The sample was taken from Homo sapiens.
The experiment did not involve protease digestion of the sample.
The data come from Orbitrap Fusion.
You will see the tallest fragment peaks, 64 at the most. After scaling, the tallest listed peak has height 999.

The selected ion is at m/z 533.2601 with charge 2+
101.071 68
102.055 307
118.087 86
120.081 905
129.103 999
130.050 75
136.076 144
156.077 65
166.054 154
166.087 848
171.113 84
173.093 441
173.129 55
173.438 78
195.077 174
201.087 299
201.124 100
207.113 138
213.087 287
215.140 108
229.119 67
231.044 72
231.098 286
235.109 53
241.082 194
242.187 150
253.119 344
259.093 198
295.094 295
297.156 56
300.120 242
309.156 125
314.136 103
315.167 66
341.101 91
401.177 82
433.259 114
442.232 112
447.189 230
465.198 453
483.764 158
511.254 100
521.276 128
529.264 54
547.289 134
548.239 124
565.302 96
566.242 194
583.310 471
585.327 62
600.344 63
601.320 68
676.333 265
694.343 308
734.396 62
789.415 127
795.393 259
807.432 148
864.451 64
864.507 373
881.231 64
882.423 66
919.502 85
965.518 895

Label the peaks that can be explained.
{"y1": 166.087, "y2": 253.119, "y4": 465.198, "y5": 566.242, "y6": 694.343, "y7": 807.432, "b2": 259.093, "b5": 601.320, "y2-H2O": 235.109, "y4-H2O": 447.189, "y5-H2O": 548.239, "y6-H2O": 676.333, "y7-H2O": 789.415, "b2-H2O": 241.082, "b5-H2O": 583.310, "b7-H2O": 795.393, "b8-H2O": 882.423, "a1": 102.055, "a2": 231.098, "PD internal": 213.087, "IK internal": 242.187, "PDS internal": 300.120, "TPD internal": 314.136, "KTPD internal": 442.232, "Imm-F": 120.081}

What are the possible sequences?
{"EEIKTPDSF": "99%"}

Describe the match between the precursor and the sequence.
Expected m/z 533.2586; deviation +2.9 ppm.

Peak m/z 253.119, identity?
The peak at m/z 253.119 belongs to y2, i.e. the last 2 residues (SF), charge 1+.

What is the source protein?
F-actin-uncapping protein LRRC16A (CARMIL1, Q5VZK9), residues 1124 to 1132.

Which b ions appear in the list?
b2 and b5.